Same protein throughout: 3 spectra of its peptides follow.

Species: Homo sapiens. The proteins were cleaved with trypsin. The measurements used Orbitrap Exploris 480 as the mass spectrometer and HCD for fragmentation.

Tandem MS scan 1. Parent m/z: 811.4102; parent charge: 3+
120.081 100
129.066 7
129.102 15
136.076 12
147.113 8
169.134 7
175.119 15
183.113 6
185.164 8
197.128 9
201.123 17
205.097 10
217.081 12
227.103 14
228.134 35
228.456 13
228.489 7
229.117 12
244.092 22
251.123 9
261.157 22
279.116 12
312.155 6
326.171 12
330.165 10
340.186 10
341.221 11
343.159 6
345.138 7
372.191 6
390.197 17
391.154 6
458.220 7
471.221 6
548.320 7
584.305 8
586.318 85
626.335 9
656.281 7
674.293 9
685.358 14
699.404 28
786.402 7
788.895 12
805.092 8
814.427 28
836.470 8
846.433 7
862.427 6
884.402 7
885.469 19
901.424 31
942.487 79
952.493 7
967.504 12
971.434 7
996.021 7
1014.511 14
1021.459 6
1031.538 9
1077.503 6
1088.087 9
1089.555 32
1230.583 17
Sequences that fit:
  INLSEQTDITDLFGADLPVEGGK | near certain
Assignments:
imm(F)	120.081
y6	586.318
y10	942.487
b2	228.134
y11	1089.555
b8	901.424
y7	699.404
y8	814.427
int. GAD	244.092
y3	261.157
y9	885.469
y4	390.197
b11	1230.583
int. LS	201.123
y1-H2O	129.102
b6	685.358
b9	1014.511
int. SE	217.081
int. DI	229.117
int. DLP	326.171
b3	341.221
int. LSE	330.165
int. FG	205.097
int. PV	197.128
y1	147.113
b8-NH3	884.402
int. PV-CO	169.134
int. SEQ	345.138
b7	786.402
int. GA	129.066
int. LSEQ	458.220
y4-H2O	372.191
int. LS-H2O	183.113
int. VEGG	343.159
int. LSE-H2O	312.155

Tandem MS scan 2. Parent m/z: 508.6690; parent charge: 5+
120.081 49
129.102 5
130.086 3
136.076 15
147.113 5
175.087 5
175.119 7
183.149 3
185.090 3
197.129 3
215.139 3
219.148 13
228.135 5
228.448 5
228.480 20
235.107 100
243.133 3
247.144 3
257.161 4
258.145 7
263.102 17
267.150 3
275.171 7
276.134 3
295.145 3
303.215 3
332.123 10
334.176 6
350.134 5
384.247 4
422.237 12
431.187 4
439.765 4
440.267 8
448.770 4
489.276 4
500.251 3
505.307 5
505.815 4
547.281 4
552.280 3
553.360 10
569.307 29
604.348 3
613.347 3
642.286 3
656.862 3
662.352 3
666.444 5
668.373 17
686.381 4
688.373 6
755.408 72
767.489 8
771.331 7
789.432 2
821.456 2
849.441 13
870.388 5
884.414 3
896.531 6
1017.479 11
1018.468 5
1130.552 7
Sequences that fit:
  FVELHFDELPSSELETILHKR | near certain
Assignments:
imm(F)	120.081
a2	219.148
b8	1017.479
y4	553.360
y3	440.267
y6	767.489
y1	175.119
b9	1130.552
y7	896.531
y8²⁺	505.307
y5	666.444
y7-H2O²⁺	439.765
y6²⁺	384.247
b4	489.276
y7²⁺	448.770
y11²⁺	656.862
y10²⁺	613.347
y2	303.215
b2	247.144
y10-H2O²⁺	604.348

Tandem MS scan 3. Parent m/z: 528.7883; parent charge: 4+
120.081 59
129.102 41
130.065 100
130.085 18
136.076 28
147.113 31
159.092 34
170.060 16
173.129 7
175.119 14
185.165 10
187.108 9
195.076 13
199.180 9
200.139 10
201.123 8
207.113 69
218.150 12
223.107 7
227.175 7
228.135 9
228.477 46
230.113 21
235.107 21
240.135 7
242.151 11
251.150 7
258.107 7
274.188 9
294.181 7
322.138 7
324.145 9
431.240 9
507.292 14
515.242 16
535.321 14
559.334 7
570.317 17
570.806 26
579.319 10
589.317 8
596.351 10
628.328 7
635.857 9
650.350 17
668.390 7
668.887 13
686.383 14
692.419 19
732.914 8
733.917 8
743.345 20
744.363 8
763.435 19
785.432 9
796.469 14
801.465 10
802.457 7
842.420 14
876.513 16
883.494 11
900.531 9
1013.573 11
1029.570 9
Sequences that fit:
  KQEEIDVIQEVLEKHFK | near certain
Assignments:
b2-H2O²⁺	120.081
y1-H2O	129.102
y1	147.113
y9-NH3²⁺	570.806
b6	743.345
y1-NH3	130.085
y9-H2O²⁺	570.317
b4	515.242
b7	842.420
y7-NH3	883.494
y6	801.465
y9²⁺	579.319
y8	1029.570
y10²⁺	635.857
y7	900.531
y3	431.240
b2-NH3	240.135
y2	294.181
b5	628.328
y4	559.334
Probably co-isolated: TQQVIHIIDFGLAK (3+), giving y2 218.150, b2 230.113, y5 535.321, y6 650.350, y7 763.435, y8 876.513, y9 1013.573

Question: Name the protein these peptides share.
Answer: Midasin (MDN1, Q9NU22).